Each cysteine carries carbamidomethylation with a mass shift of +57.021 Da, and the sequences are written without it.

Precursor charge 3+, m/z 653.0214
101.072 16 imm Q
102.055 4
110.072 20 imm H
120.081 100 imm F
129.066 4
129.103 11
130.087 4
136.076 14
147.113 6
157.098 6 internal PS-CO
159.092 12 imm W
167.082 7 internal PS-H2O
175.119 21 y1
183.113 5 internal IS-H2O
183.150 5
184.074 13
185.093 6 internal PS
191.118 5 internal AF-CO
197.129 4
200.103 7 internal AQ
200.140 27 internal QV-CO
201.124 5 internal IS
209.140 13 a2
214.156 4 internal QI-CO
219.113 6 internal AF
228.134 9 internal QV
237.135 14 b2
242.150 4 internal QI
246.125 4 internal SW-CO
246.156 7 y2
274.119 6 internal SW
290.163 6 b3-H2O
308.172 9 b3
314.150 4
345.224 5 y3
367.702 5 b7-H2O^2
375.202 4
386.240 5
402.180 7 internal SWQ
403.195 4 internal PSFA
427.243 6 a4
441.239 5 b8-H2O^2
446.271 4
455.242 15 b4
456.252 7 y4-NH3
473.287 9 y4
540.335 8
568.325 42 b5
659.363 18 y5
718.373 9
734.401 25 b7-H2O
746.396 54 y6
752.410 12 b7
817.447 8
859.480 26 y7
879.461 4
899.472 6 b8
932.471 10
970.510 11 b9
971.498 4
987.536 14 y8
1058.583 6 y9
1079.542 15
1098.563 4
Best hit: HVAFLPSFAQISWQVAR
Confidence: 0.99
Matched intensity: 81% | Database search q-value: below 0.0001 | Organism: Neurospora crassa | Order not shown by the fragments: H1-V2, P6-S7

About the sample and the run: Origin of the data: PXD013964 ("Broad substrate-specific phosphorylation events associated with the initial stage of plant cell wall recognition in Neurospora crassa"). The sample comes from Neurospora crassa. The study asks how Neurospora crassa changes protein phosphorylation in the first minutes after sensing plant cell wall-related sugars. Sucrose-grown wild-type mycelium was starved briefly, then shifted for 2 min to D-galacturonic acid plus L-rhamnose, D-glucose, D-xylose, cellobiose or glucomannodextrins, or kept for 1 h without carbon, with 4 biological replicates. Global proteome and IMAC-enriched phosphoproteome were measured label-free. Conditions of this sample: strain: FGSC 2489; genotype: wild type; medium: Vogel's salts, pre-grown on 2% sucrose; treatment: cellobiose; dose: 0.5%; time: 2 minute. The digest was prepared with trypsin. Acquisition instrument: Q Exactive.